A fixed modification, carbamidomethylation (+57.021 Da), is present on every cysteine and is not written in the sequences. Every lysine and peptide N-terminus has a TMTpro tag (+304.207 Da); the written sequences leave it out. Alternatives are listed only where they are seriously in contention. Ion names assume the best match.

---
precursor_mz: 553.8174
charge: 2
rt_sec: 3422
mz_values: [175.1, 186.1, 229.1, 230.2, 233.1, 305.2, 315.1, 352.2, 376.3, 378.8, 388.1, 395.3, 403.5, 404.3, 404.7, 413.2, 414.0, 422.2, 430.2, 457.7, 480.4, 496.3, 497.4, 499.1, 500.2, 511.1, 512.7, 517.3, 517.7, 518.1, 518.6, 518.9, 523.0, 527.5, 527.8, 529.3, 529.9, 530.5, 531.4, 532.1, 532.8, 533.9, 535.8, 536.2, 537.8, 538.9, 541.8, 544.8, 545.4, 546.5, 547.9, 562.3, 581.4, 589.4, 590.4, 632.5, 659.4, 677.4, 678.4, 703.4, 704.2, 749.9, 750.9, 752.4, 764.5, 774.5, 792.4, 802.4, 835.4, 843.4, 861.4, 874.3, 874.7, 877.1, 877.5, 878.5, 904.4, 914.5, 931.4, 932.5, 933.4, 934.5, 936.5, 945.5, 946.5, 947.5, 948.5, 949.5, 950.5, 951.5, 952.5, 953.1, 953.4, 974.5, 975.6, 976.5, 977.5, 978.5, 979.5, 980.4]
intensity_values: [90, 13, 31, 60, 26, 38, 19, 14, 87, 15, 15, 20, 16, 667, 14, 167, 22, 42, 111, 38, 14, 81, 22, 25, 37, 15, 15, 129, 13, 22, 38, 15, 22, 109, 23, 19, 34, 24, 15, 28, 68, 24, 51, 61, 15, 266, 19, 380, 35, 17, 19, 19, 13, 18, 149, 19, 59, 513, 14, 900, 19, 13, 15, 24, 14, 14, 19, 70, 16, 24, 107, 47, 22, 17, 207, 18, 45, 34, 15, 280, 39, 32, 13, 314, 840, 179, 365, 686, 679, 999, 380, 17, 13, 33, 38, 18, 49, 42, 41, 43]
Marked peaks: y6 = 703.4; b1 = 404.3; b3 = 677.4; p-18^2 = 544.8; b6 = 932.5; y4-17 = 413.2; b2 = 590.4; y5 = 517.3; y4 = 430.2; b5 = 861.4; y1 = 175.1; a1 = 376.3; b3-18 = 659.4; b6 iso1 = 933.4; y5-17 = 500.2; b6-18 = 914.5; y2-17 = 229.1; b5-18 = 843.4; y4-17 iso1 = 414.0; y6 iso1 = 704.2; b3 iso1 = 678.4
What it could be:
1. VWSPSAR (99%)
PTMs: only the fixed ones; Elemental formula: C44[13C]7H80N12[15N]2O13; Error: -0.2 ppm; Taxon: Streptomyces formicae; Neutral mass: 1105.620 Da

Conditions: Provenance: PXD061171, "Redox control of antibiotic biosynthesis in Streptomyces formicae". The biological material was derived from Streptomyces formicae. Sample conditions: material: whole-cell biomass; medium: SFM agar; time: 5 days growth. Protein digestion was performed with trypsin. Data were collected with CID fragmentation on Orbitrap Eclipse. Fragment m/z values are accurate only to about 0.5.